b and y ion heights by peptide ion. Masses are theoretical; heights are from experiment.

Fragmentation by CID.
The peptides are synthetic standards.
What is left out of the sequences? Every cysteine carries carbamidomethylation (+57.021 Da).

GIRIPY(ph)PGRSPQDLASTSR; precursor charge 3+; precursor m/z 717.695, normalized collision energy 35
MZ=262.151|INT=1 [y2]
MZ=327.214|INT=36 [b3]
MZ=363.199|INT=1 [y3]
MZ=440.298|INT=44 [b4]
MZ=450.231|INT=3 [y4]
MZ=487.749|INT=4 [y9^2]
MZ=521.268|INT=6 [y5]
MZ=531.265|INT=3 [y10^2]
MZ=537.351|INT=2 [b5]
MZ=545.781|INT=26 [b9^2]
MZ=589.298|INT=7 [b10^2]
MZ=609.315|INT=7 [y11^2]
MZ=634.352|INT=51 [y6]
MZ=637.824|INT=14 [b11^2]
MZ=686.352|INT=22 [y13^2]
MZ=701.853|INT=6 [b12^2]
MZ=749.379|INT=5 [y7]
MZ=759.367|INT=59 [b13^2]
MZ=780.380|INT=9 [b6]
MZ=807.867|INT=31 [y14^2]
MZ=815.909|INT=7 [b14^2]
MZ=851.427|INT=5 [b15^2]
MZ=856.394|INT=100 [y15^2]
MZ=877.433|INT=3 [b7]
MZ=894.943|INT=2 [b16^2]
MZ=912.936|INT=24 [y16^2]
MZ=934.455|INT=4 [b8]
MZ=945.467|INT=1 [b17^2]
MZ=974.490|INT=18 [y9]
MZ=988.983|INT=2 [b18^2]
MZ=1061.522|INT=18 [y10]

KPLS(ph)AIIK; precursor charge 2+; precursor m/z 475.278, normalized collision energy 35
MZ=147.113|INT=53 [y1]
MZ=222.663|INT=6 [y4^2]
MZ=226.155|INT=68 [b2]
MZ=253.622|INT=3 [b4^2]
MZ=260.197|INT=59 [y2]
MZ=289.141|INT=3 [b5^2]
MZ=306.162|INT=3 [y5^2]
MZ=339.239|INT=16 [b3]
MZ=362.704|INT=49 [y6^2]
MZ=373.281|INT=33 [y3]
MZ=402.225|INT=30 [b7^2]
MZ=411.230|INT=67 [y7^2]
MZ=444.318|INT=57 [y4]
MZ=506.237|INT=5 [b4]
MZ=577.275|INT=12 [b5]
MZ=611.316|INT=100 [y5]
MZ=690.359|INT=66 [b6]
MZ=724.400|INT=75 [y6]
MZ=803.443|INT=89 [b7]
MZ=821.453|INT=86 [y7]

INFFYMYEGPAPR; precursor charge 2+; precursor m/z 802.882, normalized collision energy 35
MZ=228.134|INT=3 [b2]
MZ=272.172|INT=12 [y2]
MZ=313.666|INT=3 [y6^2]
MZ=343.209|INT=3 [y3]
MZ=375.203|INT=15 [b3]
MZ=395.198|INT=3 [y7^2]
MZ=440.262|INT=23 [y4]
MZ=460.718|INT=1 [y8^2]
MZ=497.283|INT=72 [y5]
MZ=522.271|INT=11 [b4]
MZ=542.250|INT=100 [y9^2]
MZ=615.784|INT=3 [y10^2]
MZ=626.326|INT=37 [y6]
MZ=685.334|INT=16 [b5]
MZ=689.318|INT=20 [y11^2]
MZ=746.340|INT=28 [y12^2]
MZ=789.389|INT=51 [y7]
MZ=816.375|INT=9 [b6]
MZ=920.429|INT=47 [y8]
MZ=979.438|INT=11 [b7]
MZ=1083.493|INT=63 [y9]
MZ=1108.481|INT=24 [b8]
MZ=1165.502|INT=13 [b9]
MZ=1230.561|INT=29 [y10]
MZ=1262.555|INT=3 [b10]
MZ=1333.592|INT=16 [b11]
MZ=1377.630|INT=19 [y11]
MZ=1430.645|INT=7 [b12]
MZ=1491.673|INT=3 [y12]

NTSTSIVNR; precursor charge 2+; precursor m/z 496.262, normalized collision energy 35
MZ=175.119|INT=14 [y1]
MZ=216.098|INT=57 [b2]
MZ=289.162|INT=17 [y2]
MZ=303.130|INT=9 [b3]
MZ=388.230|INT=46 [y3]
MZ=404.178|INT=17 [b4]
MZ=439.241|INT=26 [y8^2]
MZ=501.314|INT=11 [y4]
MZ=588.346|INT=77 [y5]
MZ=604.294|INT=9 [b6]
MZ=689.394|INT=49 [y6]
MZ=703.362|INT=6 [b7]
MZ=776.426|INT=100 [y7]
MZ=817.405|INT=6 [b8]

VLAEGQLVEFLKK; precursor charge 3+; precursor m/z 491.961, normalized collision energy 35
MZ=213.160|INT=5 [b2]
MZ=531.321|INT=2 [y9^2]
MZ=595.843|INT=2 [y10^2]
MZ=631.361|INT=100 [y11^2]
MZ=687.903|INT=12 [y12^2]

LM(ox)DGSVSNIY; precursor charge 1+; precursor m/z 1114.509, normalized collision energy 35
MZ=376.154|INT=1 [b3]
MZ=433.175|INT=3 [b4]
MZ=496.240|INT=2 [y4]
MZ=520.207|INT=3 [b5]
MZ=595.309|INT=2 [y5]
MZ=619.276|INT=11 [b6]
MZ=682.341|INT=2 [y6]
MZ=706.308|INT=7 [b7]
MZ=739.362|INT=7 [y7]
MZ=820.351|INT=21 [b8]
MZ=854.389|INT=7 [y8]
MZ=933.435|INT=100 [b9]
MZ=1001.424|INT=1 [y9]

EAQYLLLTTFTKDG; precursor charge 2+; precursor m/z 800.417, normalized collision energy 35
MZ=319.161|INT=9 [y3]
MZ=329.146|INT=3 [b3]
MZ=420.209|INT=9 [y4]
MZ=492.209|INT=8 [b4]
MZ=567.277|INT=16 [y5]
MZ=605.293|INT=17 [b5]
MZ=668.325|INT=29 [y6]
MZ=700.377|INT=28 [y12^2]
MZ=705.387|INT=7 [b12^2]
MZ=718.377|INT=38 [b6]
MZ=735.896|INT=3 [y13^2]
MZ=762.901|INT=100 [b13^2]
MZ=769.373|INT=43 [y7]
MZ=831.461|INT=35 [b7]
MZ=882.457|INT=33 [y8]
MZ=932.509|INT=20 [b8]
MZ=995.541|INT=28 [y9]
MZ=1033.556|INT=7 [b9]
MZ=1108.625|INT=10 [y10]
MZ=1180.625|INT=3 [b10]
MZ=1271.688|INT=7 [y11]
MZ=1281.672|INT=17 [b11]
MZ=1409.767|INT=10 [b12]